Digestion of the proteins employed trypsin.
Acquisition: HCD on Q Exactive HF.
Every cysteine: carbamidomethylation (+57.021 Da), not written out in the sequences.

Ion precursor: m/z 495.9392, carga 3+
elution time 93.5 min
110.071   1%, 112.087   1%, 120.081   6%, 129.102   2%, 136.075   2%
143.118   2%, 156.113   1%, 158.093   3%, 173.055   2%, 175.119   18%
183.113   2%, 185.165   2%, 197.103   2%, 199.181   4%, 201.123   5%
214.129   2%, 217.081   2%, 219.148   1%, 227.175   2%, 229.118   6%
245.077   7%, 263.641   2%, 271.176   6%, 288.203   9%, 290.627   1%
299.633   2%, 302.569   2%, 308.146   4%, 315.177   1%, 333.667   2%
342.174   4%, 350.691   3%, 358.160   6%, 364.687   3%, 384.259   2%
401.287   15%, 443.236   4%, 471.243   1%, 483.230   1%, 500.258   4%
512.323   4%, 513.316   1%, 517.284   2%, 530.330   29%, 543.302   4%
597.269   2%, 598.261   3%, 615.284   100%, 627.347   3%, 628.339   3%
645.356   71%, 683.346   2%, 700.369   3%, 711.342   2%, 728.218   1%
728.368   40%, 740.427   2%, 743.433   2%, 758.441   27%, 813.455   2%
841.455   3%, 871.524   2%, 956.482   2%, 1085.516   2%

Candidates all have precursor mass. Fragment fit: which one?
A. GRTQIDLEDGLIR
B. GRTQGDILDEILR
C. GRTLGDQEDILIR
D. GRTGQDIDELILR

Answer B: GRTQGDILDEILR.

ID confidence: near certain
Fragment matches:
mz,ion
615.284,b6
645.356,y5
728.368,b7
530.330,y4
758.441,y6
175.119,y1
401.287,y3
288.203,y2
245.077,internal DE
358.160,internal LDE
229.118,internal DI
271.176,y2-NH3
201.123,internal DI-CO
512.323,y4-H2O
500.258,b5
199.181,internal IL-CO
443.236,b4
308.146,b6^2
627.347,y5-H2O
700.369,a7
841.455,b8
364.687,b7^2
598.261,b6-NH3
158.093,b3^2
956.482,b9
217.081,internal DE-CO
871.524,y7
299.633,b6-NH3^2
227.175,internal IL
813.455,a8
214.129,b2
384.259,y3-NH3
1085.516,b10
197.103,b2-NH3
597.269,b6-H2O
173.055,internal GD
711.342,b7-NH3
740.427,y6-H2O
483.230,b5-NH3
315.177,b3
471.243,internal ILDE
112.087,imm R-NH3